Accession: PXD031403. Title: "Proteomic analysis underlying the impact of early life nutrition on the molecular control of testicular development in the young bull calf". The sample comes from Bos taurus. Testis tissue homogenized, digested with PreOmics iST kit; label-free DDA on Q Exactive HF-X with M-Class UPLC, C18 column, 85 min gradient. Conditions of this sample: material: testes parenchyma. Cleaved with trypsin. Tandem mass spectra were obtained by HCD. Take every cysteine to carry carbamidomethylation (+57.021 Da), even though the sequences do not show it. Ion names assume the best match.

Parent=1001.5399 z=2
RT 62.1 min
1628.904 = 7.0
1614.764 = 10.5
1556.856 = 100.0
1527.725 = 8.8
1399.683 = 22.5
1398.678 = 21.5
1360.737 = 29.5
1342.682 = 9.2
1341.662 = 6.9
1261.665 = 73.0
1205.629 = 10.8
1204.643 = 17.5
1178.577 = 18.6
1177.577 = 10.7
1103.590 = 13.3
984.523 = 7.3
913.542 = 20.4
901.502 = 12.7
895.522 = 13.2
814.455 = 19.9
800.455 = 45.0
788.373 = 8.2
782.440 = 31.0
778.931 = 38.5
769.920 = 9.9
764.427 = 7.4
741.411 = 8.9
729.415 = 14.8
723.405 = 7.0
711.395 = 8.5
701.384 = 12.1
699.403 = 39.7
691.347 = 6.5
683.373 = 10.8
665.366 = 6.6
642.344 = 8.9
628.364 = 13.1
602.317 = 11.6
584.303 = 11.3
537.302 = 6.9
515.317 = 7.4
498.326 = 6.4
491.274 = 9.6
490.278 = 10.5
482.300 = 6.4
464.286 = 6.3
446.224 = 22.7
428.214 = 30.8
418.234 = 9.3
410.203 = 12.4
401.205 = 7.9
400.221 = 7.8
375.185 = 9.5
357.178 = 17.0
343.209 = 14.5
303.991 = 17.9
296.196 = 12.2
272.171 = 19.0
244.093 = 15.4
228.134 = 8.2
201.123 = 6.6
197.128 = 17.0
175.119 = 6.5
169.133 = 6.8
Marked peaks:
y5 515.317
y7 +PS 699.403
y8 +T 800.455
y9 +T 901.502
y11 +TT 1103.590
y12 +T 1204.643
y13 +G 1261.665
y14 +V 1360.737
y16 +PV 1556.856
y16^2 778.931
y17^2 +A 814.455
b4 375.185
b5 +A 446.224
b7 +PV 642.344
b8 +V 741.411
y8-H2O 782.440
y10-H2O 984.523
y16-H2O^2 769.920
b3-H2O 244.093
b4-H2O 357.178
b5-H2O 428.214
b8-H2O 723.405
int(PV-CO) 169.133
int(PV) 197.128
int(SL) 201.123
int(PVV) 296.196
int(TTTP) 401.205
Peptide call: SSSLAPVVGTTTTTPSPSAIK
Match confidence: 0.99
Modifications: none; Mass error: +1.1 ppm; Explained intensity: 60%; Bonds covered: 10 of 20; Protein: Papillary renal cell carcinoma (Translocation-associated) (PRCC, Q1RML0); Protein positions: 227-247; Measured neutral mass: 2001.065 Da